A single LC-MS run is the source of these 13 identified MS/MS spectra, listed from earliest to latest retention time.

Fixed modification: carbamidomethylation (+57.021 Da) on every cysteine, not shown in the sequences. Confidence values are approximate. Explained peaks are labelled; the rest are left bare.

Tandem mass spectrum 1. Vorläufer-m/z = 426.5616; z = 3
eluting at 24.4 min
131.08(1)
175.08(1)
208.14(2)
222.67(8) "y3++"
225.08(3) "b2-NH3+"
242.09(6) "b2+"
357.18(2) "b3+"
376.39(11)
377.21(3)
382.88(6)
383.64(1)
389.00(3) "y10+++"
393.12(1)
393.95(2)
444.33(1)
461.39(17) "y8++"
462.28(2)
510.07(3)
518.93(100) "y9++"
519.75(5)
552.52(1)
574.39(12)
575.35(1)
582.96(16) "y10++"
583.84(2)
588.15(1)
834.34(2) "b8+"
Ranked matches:
  LQDAPHGDLRR - very strong, 99%
Modifications: none
Molecular formula: C53H88N20O17
Calculated mass: 1276.6636 Da
Matched intensity: 74%
Bond coverage: 4 of 10
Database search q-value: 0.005
Taxon: Mesomycoplasma hyopneumoniae
Order not fixed by the main ion series: A4-D8, L9-R11

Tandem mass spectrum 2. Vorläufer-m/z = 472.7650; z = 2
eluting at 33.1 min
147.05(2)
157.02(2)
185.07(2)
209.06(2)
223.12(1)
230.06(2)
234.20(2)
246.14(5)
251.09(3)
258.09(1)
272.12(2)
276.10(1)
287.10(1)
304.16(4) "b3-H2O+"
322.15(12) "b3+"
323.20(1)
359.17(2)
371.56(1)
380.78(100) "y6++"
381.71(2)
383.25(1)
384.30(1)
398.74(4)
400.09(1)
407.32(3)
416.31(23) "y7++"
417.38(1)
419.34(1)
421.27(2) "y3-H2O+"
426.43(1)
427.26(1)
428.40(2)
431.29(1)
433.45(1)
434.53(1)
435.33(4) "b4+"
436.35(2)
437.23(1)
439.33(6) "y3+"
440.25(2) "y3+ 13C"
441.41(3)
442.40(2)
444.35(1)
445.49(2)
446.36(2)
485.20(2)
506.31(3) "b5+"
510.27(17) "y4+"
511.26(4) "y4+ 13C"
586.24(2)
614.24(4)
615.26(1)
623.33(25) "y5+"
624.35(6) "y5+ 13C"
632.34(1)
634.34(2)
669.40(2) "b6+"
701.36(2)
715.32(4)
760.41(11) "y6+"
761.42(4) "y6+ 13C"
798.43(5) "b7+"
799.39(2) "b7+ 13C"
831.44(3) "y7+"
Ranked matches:
  LAHLAYEK - very strong, 99%
Modifications: none
Molecular formula: C44H69N11O12
Calculated mass: 943.5127 Da
Matched intensity: 74%
Bond coverage: 7 of 7
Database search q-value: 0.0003
Taxon: Mesomycoplasma hyopneumoniae
Order not fixed by the main ion series: none

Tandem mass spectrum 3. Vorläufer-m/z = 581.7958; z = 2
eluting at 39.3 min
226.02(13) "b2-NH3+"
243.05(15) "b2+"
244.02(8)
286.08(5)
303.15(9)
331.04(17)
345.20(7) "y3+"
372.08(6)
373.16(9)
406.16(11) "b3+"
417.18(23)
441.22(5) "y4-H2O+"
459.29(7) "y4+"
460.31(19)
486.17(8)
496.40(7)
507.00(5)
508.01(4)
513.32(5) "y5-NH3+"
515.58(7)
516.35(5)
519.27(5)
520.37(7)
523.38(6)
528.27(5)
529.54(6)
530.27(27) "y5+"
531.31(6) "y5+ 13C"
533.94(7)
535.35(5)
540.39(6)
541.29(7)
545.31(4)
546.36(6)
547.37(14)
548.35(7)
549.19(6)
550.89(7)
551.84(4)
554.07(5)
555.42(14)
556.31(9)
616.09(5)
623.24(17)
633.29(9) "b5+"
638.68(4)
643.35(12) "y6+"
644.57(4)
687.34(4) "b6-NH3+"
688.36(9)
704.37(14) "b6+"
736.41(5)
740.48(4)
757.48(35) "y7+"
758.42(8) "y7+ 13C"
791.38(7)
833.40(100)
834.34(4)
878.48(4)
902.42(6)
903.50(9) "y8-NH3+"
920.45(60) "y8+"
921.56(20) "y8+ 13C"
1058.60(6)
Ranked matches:
  NQYNLANTPK - very strong, 99%
Modifications: none
Molecular formula: C50H79N15O17
Calculated mass: 1161.5778 Da
Matched intensity: 38%
Bond coverage: 6 of 9
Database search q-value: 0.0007
Taxon: Mesomycoplasma hyopneumoniae
Order not fixed by the main ion series: N1-Q2, T8-K10

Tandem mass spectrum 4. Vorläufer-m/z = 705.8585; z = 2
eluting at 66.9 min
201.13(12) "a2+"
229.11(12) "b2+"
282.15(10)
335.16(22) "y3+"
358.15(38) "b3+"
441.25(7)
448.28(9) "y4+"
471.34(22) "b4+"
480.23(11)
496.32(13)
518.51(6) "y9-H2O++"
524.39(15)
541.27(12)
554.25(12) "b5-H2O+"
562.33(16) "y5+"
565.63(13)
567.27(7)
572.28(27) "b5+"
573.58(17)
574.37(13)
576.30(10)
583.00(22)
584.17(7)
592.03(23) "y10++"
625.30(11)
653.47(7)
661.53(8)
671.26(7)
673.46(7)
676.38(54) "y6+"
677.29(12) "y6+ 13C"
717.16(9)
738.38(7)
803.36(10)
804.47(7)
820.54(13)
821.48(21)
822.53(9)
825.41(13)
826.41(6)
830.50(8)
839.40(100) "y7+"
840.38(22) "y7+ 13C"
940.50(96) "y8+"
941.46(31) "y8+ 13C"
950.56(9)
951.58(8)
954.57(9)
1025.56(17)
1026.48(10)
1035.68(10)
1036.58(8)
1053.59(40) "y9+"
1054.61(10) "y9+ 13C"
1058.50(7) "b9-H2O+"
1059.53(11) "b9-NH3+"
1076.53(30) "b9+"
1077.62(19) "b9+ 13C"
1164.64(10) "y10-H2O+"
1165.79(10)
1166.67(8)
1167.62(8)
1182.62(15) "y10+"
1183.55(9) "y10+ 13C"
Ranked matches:
  DIELTYNNLSTK - very strong, 99%
Modifications: none
Molecular formula: C61H99N15O23
Calculated mass: 1409.7038 Da
Matched intensity: 63%
Bond coverage: 8 of 11
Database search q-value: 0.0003
Taxon: Mesomycoplasma hyopneumoniae
Order not fixed by the main ion series: D1-I2, S10-K12

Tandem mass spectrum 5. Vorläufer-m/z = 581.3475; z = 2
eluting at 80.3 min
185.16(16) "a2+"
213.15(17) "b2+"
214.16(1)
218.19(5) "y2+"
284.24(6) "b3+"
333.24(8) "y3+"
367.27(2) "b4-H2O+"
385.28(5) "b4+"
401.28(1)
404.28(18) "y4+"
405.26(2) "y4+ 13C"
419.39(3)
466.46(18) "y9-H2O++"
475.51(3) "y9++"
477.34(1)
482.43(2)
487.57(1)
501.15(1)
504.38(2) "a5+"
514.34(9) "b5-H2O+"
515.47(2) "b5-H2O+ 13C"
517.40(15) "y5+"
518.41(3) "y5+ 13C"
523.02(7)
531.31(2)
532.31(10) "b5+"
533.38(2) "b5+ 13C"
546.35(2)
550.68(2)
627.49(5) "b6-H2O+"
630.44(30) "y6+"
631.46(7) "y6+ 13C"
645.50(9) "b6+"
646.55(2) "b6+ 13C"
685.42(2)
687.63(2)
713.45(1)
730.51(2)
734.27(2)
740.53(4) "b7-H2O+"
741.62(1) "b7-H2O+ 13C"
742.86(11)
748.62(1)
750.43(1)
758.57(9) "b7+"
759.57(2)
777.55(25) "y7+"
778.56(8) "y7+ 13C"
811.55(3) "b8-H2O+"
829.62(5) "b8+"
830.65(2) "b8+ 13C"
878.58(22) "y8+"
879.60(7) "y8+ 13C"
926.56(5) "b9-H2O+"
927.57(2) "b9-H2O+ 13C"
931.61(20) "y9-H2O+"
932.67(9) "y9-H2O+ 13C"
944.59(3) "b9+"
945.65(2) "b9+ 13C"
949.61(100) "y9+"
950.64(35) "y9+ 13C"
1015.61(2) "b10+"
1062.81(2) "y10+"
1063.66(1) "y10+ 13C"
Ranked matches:
  VIATFILADAK - very strong, 99%
Modifications: none
Molecular formula: C55H92N12O15
Calculated mass: 1160.6805 Da
Matched intensity: 91%
Bond coverage: 10 of 10
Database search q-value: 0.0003
Taxon: Mesomycoplasma hyopneumoniae
Order not fixed by the main ion series: none

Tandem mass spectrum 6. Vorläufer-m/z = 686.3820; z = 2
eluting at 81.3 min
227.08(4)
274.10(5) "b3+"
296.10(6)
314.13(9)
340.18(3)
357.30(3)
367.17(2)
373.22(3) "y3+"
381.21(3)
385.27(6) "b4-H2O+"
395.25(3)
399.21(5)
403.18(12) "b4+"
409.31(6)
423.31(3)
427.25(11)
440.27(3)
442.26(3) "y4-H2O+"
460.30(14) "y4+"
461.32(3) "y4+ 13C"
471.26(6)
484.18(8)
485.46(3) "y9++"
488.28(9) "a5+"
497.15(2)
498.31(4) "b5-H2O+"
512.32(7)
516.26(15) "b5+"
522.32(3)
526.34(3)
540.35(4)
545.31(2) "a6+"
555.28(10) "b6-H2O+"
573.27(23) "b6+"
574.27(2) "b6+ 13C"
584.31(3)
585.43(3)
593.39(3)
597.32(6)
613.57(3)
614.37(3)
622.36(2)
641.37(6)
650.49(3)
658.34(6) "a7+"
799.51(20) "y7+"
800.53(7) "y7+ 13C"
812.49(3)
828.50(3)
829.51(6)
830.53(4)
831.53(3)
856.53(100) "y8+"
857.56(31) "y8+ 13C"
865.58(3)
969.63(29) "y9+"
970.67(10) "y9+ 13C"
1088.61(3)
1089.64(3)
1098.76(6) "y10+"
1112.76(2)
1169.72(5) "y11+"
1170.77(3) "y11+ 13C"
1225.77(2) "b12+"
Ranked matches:
  MAAEIGIPESIIK - strong, 95%
Modifications: none
Molecular formula: C61H106N14O19S
Calculated mass: 1370.7479 Da
Matched intensity: 68%
Bond coverage: 8 of 12
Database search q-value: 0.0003
Taxon: Mesomycoplasma hyopneumoniae
Order not fixed by the main ion series: M1-A2, I7-E9

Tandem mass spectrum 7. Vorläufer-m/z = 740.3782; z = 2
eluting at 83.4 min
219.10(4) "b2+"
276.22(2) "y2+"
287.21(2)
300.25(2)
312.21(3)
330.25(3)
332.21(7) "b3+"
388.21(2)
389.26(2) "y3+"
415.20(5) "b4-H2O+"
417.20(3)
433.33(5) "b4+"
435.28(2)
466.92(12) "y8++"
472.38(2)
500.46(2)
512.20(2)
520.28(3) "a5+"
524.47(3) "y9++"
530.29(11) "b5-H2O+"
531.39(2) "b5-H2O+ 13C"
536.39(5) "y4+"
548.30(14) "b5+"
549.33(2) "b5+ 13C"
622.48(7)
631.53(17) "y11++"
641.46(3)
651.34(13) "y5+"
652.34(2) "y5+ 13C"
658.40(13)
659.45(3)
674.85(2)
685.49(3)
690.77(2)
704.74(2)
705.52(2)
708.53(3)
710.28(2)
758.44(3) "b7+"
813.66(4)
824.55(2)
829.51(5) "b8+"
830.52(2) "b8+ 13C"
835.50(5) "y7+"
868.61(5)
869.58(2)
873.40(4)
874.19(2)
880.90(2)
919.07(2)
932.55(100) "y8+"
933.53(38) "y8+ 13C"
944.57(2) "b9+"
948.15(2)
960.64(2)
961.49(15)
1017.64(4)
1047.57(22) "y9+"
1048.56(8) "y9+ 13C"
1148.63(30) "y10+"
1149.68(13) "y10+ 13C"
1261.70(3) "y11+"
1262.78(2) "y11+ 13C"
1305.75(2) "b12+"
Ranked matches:
  AFITDPIADM(+15.99)LTR - very strong, 99%
Modifications: oxidation on M10
Molecular formula: C65H106N16O21S
Calculated mass: 1478.7439 Da
Matched intensity: 75%
Bond coverage: 11 of 12
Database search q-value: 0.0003
Taxon: Mesomycoplasma hyopneumoniae
Order not fixed by the main ion series: A1-F2

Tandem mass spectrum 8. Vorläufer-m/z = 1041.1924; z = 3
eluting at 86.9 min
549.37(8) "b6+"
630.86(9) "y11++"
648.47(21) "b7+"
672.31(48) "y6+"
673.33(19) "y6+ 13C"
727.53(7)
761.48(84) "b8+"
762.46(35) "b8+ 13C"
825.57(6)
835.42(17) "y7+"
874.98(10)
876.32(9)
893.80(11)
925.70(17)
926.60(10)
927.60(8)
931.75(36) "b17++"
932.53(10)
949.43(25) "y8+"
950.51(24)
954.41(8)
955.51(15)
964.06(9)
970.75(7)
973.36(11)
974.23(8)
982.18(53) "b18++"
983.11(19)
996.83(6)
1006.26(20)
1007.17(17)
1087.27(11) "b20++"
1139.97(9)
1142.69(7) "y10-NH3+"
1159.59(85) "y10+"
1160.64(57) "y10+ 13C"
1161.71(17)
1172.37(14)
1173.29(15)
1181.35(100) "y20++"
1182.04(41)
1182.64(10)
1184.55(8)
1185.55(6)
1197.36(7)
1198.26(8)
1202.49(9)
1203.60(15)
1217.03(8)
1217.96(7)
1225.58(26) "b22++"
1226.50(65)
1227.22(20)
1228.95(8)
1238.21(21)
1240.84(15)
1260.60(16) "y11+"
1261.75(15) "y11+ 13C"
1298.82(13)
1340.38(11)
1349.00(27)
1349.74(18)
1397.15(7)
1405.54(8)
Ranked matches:
  HAGGIIVIPQNQEIEDFTPINYPANNEK - strong, 90%
Modifications: none
Molecular formula: C139H213N37O45
Calculated mass: 3120.5516 Da
Matched intensity: 52%
Bond coverage: 8 of 27
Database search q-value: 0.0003
Taxon: Mesomycoplasma hyopneumoniae
Order not fixed by the main ion series: H1-I6, P9-F17, P19-I20, P23-K28

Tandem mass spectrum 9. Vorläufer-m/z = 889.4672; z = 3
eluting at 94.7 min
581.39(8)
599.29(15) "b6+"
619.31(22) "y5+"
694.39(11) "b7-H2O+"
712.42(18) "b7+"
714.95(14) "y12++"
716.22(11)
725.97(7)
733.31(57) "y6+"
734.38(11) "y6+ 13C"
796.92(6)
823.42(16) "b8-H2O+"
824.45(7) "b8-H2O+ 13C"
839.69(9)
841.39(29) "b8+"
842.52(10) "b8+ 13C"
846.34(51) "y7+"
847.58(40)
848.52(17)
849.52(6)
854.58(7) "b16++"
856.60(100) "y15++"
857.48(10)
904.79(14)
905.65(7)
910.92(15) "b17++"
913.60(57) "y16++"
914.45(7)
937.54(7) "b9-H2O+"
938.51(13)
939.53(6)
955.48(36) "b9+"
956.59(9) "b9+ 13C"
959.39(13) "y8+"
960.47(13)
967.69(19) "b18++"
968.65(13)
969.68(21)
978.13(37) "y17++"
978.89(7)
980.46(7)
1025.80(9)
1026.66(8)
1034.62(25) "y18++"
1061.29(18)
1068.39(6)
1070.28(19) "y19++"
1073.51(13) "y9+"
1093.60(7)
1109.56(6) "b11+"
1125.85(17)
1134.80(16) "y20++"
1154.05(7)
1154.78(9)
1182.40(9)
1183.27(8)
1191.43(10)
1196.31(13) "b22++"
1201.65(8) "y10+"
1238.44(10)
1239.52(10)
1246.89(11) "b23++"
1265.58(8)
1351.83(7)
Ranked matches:
  TAILEALENPGELNQNLINSQQTR - very strong, 99%
Modifications: none
Molecular formula: C112H188N34O41
Calculated mass: 2665.3671 Da
Matched intensity: 65%
Bond coverage: 16 of 23
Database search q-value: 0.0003
Taxon: Mesomycoplasma hyopneumoniae
Order not fixed by the main ion series: T1-L4, P10-G11, L13-N14, S20-Q22

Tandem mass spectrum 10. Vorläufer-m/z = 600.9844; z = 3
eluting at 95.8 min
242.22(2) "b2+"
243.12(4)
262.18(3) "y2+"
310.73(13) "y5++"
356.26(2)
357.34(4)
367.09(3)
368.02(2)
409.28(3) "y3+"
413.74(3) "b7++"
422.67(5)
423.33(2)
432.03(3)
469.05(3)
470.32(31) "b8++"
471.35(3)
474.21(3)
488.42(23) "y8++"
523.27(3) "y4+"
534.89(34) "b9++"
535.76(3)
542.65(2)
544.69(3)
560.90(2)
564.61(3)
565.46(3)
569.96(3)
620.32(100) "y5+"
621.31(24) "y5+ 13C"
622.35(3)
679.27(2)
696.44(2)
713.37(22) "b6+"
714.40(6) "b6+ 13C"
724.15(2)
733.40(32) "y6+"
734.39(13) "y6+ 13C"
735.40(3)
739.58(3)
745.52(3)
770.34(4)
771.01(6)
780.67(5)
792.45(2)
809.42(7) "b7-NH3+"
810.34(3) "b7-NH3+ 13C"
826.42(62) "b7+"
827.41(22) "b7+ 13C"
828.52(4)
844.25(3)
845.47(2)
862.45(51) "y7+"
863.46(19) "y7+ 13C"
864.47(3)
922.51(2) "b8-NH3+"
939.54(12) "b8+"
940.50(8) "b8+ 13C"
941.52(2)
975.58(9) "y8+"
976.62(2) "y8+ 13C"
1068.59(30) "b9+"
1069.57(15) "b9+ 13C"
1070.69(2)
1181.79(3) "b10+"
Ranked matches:
  IQINDELIELPNFDK - very strong, 99%
Modifications: none
Molecular formula: C81H129N19O27
Calculated mass: 1799.9305 Da
Matched intensity: 84%
Bond coverage: 9 of 14
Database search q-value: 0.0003
Order not fixed by the main ion series: I1-Q2, I3-E6, D14-K15

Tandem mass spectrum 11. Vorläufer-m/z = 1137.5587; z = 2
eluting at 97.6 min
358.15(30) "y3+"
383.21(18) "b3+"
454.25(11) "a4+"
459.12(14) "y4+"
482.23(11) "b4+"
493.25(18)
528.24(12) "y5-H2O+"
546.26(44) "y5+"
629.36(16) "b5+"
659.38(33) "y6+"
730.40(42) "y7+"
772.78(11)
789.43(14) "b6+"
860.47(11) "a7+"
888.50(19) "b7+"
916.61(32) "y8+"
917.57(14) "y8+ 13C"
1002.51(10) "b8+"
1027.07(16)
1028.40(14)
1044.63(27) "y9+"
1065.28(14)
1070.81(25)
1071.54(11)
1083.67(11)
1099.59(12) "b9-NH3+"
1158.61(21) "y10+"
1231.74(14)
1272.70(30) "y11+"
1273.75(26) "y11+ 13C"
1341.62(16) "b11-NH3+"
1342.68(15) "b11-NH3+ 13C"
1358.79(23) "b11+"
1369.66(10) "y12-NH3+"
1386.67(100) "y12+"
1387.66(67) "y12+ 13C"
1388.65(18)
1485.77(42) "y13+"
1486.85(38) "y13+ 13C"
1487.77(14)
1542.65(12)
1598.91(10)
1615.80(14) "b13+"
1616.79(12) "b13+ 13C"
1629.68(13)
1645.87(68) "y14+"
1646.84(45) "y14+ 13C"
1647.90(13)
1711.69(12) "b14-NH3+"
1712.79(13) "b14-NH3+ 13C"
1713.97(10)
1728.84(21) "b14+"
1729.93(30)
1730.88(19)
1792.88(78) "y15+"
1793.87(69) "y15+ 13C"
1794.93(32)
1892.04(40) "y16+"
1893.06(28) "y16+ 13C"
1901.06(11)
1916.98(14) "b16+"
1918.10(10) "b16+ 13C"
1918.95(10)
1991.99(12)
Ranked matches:
  WPVVFCVNNNQWAISTPNK - very strong, 99%
Modifications: only the fixed ones
Molecular formula: C104H152N28O28S
Calculated mass: 2273.1052 Da
Matched intensity: 78%
Bond coverage: 14 of 18
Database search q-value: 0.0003
Taxon: Mesomycoplasma hyopneumoniae
Order not fixed by the main ion series: W1-V3, P17-K19

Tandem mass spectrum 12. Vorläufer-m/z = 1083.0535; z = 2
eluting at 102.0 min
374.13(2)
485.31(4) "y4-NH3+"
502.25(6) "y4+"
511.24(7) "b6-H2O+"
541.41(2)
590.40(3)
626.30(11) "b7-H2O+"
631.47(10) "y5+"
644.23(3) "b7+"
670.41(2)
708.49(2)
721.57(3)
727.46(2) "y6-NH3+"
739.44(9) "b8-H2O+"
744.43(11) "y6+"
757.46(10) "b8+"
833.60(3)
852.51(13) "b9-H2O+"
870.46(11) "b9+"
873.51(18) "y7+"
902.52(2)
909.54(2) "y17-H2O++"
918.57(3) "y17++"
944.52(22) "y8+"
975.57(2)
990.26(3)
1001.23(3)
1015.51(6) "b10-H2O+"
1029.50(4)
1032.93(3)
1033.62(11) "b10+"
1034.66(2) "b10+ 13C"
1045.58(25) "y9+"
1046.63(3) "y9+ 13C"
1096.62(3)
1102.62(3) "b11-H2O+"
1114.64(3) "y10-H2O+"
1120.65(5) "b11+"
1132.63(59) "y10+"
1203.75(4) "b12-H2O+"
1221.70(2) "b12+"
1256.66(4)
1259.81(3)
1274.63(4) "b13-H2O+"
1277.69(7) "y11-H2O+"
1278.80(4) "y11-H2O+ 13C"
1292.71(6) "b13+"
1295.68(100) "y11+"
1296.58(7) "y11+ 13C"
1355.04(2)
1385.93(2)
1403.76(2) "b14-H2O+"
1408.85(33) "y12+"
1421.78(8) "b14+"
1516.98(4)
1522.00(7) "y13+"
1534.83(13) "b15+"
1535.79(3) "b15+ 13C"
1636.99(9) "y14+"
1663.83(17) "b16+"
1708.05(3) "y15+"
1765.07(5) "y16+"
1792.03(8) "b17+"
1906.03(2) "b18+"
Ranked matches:
  SLEAGADLIYSTAELEQNLK - very strong, 99%
Modifications: none
Molecular formula: C94H153N23O35
Calculated mass: 2164.0899 Da
Matched intensity: 90%
Bond coverage: 16 of 19
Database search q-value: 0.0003
Taxon: Mesomycoplasma hyopneumoniae
Order not fixed by the main ion series: S1-E3, L19-K20

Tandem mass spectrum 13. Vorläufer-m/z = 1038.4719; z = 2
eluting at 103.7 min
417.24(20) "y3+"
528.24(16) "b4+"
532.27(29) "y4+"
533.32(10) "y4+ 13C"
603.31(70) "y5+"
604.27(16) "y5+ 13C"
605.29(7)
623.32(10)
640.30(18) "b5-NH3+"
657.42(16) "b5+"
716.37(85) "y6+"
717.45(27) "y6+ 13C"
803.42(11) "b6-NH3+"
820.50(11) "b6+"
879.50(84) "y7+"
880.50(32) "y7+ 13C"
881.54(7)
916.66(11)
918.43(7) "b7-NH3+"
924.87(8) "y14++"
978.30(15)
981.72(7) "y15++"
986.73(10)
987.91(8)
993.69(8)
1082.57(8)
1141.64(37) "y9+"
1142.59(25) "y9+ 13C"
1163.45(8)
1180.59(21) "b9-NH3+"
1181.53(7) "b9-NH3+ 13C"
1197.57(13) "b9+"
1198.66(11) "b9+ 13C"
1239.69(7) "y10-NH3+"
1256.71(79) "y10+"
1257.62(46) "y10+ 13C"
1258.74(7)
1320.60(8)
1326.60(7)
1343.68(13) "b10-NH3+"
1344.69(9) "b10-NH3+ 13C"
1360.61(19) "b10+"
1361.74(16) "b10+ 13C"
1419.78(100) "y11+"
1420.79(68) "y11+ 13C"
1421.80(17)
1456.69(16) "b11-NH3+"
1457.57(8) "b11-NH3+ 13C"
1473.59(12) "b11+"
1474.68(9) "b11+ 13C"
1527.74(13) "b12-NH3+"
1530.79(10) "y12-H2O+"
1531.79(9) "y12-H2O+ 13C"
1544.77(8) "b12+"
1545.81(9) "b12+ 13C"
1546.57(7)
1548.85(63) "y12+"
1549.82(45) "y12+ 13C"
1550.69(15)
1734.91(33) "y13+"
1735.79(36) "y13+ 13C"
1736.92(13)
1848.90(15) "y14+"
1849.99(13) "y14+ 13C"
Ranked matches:
  NLNWEYDDFYLADELR - very strong, 99%
Modifications: none
Molecular formula: C95H130N22O31
Calculated mass: 2074.9272 Da
Matched intensity: 88%
Bond coverage: 12 of 15
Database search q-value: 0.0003
Taxon: Mesomycoplasma hyopneumoniae
Order not fixed by the main ion series: D8-F9, E14-R16

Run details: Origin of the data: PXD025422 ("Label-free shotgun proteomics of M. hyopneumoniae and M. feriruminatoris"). Species listed for the study: Mesomycoplasma hyopneumoniae 232 and Mycoplasma feriruminatoris. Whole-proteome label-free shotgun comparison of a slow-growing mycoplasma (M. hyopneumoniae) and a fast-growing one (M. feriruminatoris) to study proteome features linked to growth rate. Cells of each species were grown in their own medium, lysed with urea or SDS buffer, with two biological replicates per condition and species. Conditions of this sample: strain: 232; material: cells; medium: Hayflick medium without glucose with 0.5% sodium pyruvate; time: 48 h growth. The proteins were cleaved with trypsin. Which instrument and fragmentation? LTQ Orbitrap Velos and CID. Fragment masses are of low resolution, good to about 0.5 m/z.